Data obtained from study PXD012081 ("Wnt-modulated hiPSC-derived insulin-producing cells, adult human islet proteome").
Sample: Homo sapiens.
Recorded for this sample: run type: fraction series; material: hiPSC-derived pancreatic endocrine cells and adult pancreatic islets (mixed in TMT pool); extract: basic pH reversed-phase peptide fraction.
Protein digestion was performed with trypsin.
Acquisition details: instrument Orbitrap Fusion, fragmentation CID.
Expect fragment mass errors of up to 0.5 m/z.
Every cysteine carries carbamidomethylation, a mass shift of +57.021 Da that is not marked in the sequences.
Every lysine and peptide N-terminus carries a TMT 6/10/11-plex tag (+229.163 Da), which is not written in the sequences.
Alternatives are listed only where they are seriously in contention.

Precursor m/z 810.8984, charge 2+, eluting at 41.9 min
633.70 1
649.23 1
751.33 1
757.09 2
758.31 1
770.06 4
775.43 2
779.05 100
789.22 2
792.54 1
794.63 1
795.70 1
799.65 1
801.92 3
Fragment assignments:
801.92  precursor-18^2
Plausible peptides:
#1 YSNM(+15.99)EQSLFTR [tentative, 60%]
#2 none of these [tentative, 40%]
Precursor neutral mass: 1619.782 Da